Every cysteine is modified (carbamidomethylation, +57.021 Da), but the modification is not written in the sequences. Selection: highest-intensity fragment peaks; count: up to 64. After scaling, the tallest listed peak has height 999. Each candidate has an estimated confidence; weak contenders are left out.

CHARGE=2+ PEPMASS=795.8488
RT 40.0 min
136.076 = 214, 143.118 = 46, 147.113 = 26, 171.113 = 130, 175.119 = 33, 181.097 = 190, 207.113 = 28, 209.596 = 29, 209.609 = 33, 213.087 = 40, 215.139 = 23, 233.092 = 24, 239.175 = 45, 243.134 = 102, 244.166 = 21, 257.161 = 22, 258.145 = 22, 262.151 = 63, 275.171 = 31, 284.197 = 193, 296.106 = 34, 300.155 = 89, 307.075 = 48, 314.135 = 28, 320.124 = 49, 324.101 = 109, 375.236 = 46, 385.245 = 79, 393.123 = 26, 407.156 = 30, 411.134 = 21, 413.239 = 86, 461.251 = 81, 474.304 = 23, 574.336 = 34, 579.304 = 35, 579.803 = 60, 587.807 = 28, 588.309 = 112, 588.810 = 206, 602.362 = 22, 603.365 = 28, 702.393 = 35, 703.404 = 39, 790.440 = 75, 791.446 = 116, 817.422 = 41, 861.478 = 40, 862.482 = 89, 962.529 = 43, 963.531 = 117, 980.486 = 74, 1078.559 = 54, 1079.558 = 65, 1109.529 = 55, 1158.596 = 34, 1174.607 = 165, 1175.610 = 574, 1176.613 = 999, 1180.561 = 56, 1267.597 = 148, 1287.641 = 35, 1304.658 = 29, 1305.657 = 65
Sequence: YCSAEYDQLWQK (confident, 99%)
Chemical formula: C71H99N17O23S
Precursor mass error: +0.6 ppm
Bond coverage: 10 of 11
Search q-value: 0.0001
Protein match: Extracellular solute-binding protein (slr1740, P73732)
Residues: 505-516
Species: Synechocystis sp.
Residues whose order the peaks leave open: Y1-C2
Fragment annotation:
147.11 → y1
275.17 → y2
461.25 → y3
574.34 → y4
702.39 → y5
817.42 → y6
980.49 → y7
1109.53 → y8
1180.56 → y9
1267.60 → y10
324.10 → b2
411.13 → b3
257.16 → y2-H2O
258.15 → y2-NH3
393.12 → b3-H2O
296.11 → a2
136.08 → imm Y

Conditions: The sample under study is from Synechocystis sp. PCC 6803 substr. GT-I. Conditions of this sample: strain: PCC 6803 substrain GT-I; material: cells; medium: BG-11; setting: turbidostat photobioreactor, artificial day-night light regime, 7% CO2. Proteins were cut into peptides with trypsin. Instrument: Q Exactive HF; fragmentation: HCD.